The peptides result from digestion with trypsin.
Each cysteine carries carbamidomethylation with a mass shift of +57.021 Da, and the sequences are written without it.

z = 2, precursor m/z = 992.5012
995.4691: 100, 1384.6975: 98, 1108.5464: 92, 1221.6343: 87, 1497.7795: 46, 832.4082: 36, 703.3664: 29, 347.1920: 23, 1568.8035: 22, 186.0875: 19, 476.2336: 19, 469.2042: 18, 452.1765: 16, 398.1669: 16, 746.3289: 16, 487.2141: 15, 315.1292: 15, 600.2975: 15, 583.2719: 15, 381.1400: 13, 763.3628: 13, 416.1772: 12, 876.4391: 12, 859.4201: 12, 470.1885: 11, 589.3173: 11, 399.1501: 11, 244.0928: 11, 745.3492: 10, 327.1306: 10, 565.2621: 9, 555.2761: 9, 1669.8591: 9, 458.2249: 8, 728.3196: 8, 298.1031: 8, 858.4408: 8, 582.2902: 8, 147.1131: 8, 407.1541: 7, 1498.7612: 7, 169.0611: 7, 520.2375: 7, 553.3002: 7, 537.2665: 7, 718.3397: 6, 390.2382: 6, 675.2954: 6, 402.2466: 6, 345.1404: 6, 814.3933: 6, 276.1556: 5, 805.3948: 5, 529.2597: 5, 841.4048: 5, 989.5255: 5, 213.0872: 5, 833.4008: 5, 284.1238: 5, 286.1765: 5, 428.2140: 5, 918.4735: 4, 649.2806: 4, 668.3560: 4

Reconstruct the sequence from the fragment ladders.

The precursor appears at m/z 992.5012 with charge 2+; its neutral mass is 1982.988 Da.

The y ladder begins at 19.018 (water plus a proton) and is read from the C-terminus:
y1 147.1131: +128.0953 = K
y2 276.1556: +129.0425 = E
y3 347.1920: +71.0364 = A
y4 476.2336: +129.0416 = E
y5 589.3173: +113.0837 = L/I
y6 703.3664: +114.0491 = N
y7 832.4082: +129.0418 = E
y8 995.4691: +163.0609 = Y
y9 1108.5464: +113.0773 = L/I
y10 1221.6343: +113.0879 = L/I
y11 1384.6975: +163.0632 = Y
y12 1497.7795: +113.0820 = L/I
y13 1568.8035: +71.0240 = A
y14 1669.8591: +101.0556 = T
Intact peptide (MH+) less the final y ion: 314.14 = a gap that may be Q + W (this step gives no order)

b ladder (N-terminus first), start = proton (1.007):
b2 186.0875: +185.0802 = a gap that may be A + N, or G + Q (this step gives no order)
b3 315.1292: +129.0417 = E
b4 416.1772: +101.0480 = T
b5 487.2141: +71.0369 = A
b6 600.2975: +113.0834 = L/I
b7 763.3628: +163.0653 = Y
b8 876.4391: +113.0763 = L/I
b9 989.5255: +113.0864 = L/I

Putting the steps together: {185.0802}ETALYLLYENLEAEK. This is not a full sequence. L is written for L/I.

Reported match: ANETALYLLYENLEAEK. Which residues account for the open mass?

185.0802 Da is AN, whose residues add up to 185.080.
Peptide mass: 1982.984 Da (calculated).

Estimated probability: 99%
Peak labels:
- 147.1131: y1
- 169.0611: b2-NH3
- 186.0875: b2
- 244.0928: int. NE
- 276.1556: y2
- 286.1765: int. TAL
- 298.1031: b3-NH3
- 315.1292: b3
- 327.1306: int. NET-H2O
- 345.1404: int. NET
- 347.1920: y3
- 390.2382: int. LYL
- 398.1669: b4-H2O
- 399.1501: b4-NH3
- 407.1541: int. YEN
- 416.1772: b4
- 428.2140: int. NLEA
- 458.2249: y4-H2O
- 469.2042: b5-H2O
- 470.1885: b5-NH3
- 476.2336: y4
- 487.2141: b5
- 520.2375: int. LYEN
- 553.3002: int. YLLY
- 582.2902: b6-H2O
- 583.2719: b6-NH3
- 589.3173: y5
- 600.2975: b6
- 703.3664: y6
- 745.3492: b7-H2O
- 746.3289: b7-NH3
- 763.3628: b7
- 814.3933: y7-H2O
- 832.4082: y7
- 858.4408: b8-H2O
- 859.4201: b8-NH3
- 876.4391: b8
- 989.5255: b9
- 995.4691: y8
- 1108.5464: y9
- 1221.6343: y10
- 1384.6975: y11
- 1497.7795: y12
- 1568.8035: y13
- 1669.8591: y14